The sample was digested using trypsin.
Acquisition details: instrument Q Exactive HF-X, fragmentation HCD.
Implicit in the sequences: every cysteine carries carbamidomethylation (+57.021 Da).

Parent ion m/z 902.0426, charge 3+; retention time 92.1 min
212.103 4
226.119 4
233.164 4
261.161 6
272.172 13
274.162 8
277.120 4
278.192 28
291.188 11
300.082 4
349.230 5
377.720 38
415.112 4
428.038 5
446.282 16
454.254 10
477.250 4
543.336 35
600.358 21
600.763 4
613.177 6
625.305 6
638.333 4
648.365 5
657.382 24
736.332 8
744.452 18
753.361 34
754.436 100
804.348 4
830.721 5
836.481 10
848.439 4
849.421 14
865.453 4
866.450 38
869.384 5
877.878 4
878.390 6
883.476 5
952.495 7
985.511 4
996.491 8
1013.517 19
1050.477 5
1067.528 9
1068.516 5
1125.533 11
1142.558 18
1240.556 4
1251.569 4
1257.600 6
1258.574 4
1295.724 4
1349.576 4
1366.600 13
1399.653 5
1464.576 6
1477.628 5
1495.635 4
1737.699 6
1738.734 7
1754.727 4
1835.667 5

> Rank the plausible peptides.
QR(+6.02)PSYDIFEDS(+79.97)DDS(+79.97)EPGGPPAPR(+6.02) (very strong, 99%)

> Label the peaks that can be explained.
278.19 = y2 | 349.23 = y3 | 446.28 = y4 | 543.34 = y5 | 272.17 = y5²⁺ | 600.36 = y6 | 657.38 = y7 | 754.44 = y8 | 377.72 = y8²⁺ | 883.48 = y9 | 1050.48 = y10 | 291.19 = b2 | 638.33 = b5 | 753.36 = b6 | 866.45 = b7 | 1013.52 = b8 | 1142.56 = b9 | 952.50 = y10-H3PO4 | 1067.53 = y11-H3PO4 | 1464.58 = y14-H3PO4 | 274.16 = b2-NH3 | 736.33 = b6-NH3 | 848.44 = b7-H2O | 849.42 = b7-NH3 | 996.49 = b8-NH3 | 1125.53 = b9-NH3 | 1240.56 = b10-NH3 | 869.38 = precursor-H3PO4³⁺ | 212.10 = PGG internal | 233.16 = IF-CO internal | 261.16 = IF internal | 277.12 = FE internal | 477.25 = PGGPPA internal

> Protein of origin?
Histone-lysine N-methyltransferase 2B (KMT2B, Q9UMN6), residues 1082 to 1104.

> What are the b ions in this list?
b2, b5, b6, b7, b8 and b9.